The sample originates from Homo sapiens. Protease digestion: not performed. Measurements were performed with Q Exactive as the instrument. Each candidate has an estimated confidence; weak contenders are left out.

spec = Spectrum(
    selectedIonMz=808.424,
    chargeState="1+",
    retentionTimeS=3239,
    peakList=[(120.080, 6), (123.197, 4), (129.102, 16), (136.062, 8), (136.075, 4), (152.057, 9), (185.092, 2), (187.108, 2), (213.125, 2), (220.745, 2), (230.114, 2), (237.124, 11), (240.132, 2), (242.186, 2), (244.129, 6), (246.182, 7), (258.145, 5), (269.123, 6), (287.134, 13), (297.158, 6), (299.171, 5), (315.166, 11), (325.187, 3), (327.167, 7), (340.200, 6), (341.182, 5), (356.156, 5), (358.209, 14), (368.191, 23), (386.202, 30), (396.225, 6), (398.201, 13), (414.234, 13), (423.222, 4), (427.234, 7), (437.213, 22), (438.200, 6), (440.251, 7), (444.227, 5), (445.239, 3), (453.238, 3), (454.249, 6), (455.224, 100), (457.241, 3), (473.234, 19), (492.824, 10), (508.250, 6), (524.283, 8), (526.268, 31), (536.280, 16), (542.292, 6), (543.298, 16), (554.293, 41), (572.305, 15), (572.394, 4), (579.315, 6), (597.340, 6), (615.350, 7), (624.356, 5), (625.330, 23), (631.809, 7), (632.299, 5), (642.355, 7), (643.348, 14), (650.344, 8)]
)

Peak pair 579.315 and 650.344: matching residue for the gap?
They sit 71.029 apart, and that matches alanine (A) (residue mass 71.037).

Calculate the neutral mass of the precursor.
A neutral mass of 807.417 Da follows from (m/z − 1.00728) × 1.

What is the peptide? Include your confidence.
1) SAAGVSVAF (0.99)

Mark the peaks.
120.080 immonium F
187.108 internal VS
230.114 b3+
237.124 y2+
240.132 internal SVA-H2O
244.129 internal GVS
258.145 internal SVA
269.123 b4-H2O+
287.134 b4+
299.171 internal AAGV
315.166 internal AGVS
358.209 a5+
368.191 b5-H2O+
386.202 b5+
423.222 y4+
445.239 a6+
455.224 b6-H2O+
473.234 b6+
554.293 b7-H2O+
572.305 b7+
579.315 y6+
615.350 a8+
625.330 b8-H2O+
643.348 b8+
650.344 y7+

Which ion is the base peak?
The peak at m/z 455.224 belongs to b6-H2O+, i.e. the first 6 residues (SAAGVS), charge 1+ after loss of water.

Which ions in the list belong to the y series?
y2, y4, y6 and y7.